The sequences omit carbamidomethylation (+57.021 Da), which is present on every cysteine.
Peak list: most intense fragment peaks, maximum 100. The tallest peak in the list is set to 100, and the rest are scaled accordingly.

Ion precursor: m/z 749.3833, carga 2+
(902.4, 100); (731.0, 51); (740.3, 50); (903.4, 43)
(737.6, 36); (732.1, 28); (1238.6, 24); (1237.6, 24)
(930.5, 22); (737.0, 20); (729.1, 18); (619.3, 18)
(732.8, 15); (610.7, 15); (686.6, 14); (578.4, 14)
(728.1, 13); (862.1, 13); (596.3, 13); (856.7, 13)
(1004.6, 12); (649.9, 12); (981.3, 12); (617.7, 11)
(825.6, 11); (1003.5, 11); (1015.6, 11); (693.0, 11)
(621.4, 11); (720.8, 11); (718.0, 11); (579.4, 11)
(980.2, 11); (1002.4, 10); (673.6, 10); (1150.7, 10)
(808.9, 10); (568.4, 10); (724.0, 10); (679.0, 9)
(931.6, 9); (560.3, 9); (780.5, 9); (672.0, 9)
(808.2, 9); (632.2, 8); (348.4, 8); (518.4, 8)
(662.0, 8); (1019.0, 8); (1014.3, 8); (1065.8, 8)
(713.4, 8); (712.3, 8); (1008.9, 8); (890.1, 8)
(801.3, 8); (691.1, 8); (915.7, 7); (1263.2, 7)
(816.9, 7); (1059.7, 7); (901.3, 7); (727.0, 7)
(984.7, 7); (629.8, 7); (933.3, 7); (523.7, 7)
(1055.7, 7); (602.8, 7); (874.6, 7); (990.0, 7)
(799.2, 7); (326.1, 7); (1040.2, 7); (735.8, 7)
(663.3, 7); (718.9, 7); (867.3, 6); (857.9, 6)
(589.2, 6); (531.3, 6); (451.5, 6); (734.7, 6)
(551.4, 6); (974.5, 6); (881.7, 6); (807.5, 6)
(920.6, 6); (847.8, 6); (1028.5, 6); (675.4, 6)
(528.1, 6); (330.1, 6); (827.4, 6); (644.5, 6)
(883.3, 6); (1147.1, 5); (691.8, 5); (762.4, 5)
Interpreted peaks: 518.4 (y4+), 902.4 (y8+), 1003.5 (y9+ +T), 1150.7 (y10+ +F), 1237.6 (y11+ +S), 619.3 (y11++), 693.0 (y12++ +F), 348.4 (b3+ +IFS), 596.3 (b5+ +FT), 780.5 (b7+ +PS), 867.3 (b8+ +S), 330.1 (b3-H2O+), 578.4 (b5-H2O+), 675.4 (b6-H2O+), 762.4 (b7-H2O+), 568.4 (a5+), 740.3 (precursor-H2O++), 903.4 (y8+ iso1)
Best candidate: IFSFTPSSIDDLR
Estimated confidence: 99%
Alternatives: nothing close
Formula: C68H104N16O22; Calculated mass: 1496.7511 Da; Error: +0.6 ppm; Backbone bonds with an ion: 8 of 12; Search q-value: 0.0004

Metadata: In terms of species, the sample is from Ceratopteris richardii. The peptides result from digestion with trypsin. Instrument | Orbitrap Fusion. Fragment masses are of low resolution, good to about 0.5 m/z.